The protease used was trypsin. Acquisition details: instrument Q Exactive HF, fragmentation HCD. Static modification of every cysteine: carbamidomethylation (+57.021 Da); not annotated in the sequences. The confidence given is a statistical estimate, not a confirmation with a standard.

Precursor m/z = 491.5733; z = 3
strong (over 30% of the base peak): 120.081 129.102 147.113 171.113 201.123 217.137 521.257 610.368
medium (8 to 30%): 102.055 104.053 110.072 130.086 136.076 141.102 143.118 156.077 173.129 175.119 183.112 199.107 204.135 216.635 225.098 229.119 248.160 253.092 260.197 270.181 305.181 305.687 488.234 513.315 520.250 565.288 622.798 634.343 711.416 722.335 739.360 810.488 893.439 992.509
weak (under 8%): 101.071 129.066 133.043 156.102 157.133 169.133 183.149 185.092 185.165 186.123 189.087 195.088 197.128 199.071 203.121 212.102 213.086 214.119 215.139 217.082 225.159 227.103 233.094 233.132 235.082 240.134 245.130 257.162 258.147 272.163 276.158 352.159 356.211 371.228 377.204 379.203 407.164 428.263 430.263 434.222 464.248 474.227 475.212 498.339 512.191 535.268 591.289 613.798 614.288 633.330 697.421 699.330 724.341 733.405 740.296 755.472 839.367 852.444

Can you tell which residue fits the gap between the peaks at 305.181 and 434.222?
Subtraction gives 129.041, which matches the residue mass of glutamate (E) (129.043).

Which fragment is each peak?
m/z 147.113: y1 +K
m/z 204.135: y2 +G
m/z 305.181: y3 +T
m/z 434.222: y4 +E
m/z 521.257: y5 +S
m/z 634.343: y6 +I
m/z 733.405: y7 +V
m/z 893.439: y8 +C
m/z 992.509: y9 +V
m/z 565.288: y10(2+) +H
m/z 622.798: y11(2+) +N[Deamidated]
m/z 229.119: b2 +DL
m/z 740.296: b6
m/z 839.367: b7 +V
m/z 520.250: b9(2+) +IS
m/z 129.102: y1-H2O
m/z 130.086: y1-NH3
m/z 186.123: y2-H2O
m/z 613.798: y11-H2O(2+)
m/z 614.288: y11-NH3(2+)
m/z 201.123: a2
m/z 352.159: N[Deamidated]HV internal
m/z 512.191: N[Deamidated]HVC internal
m/z 102.055: Imm-E
m/z 110.072: Imm-H
m/z 133.043: Imm-C(cam)

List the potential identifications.
  DLN[Deamidated]HVCVISETGK	confident, 99%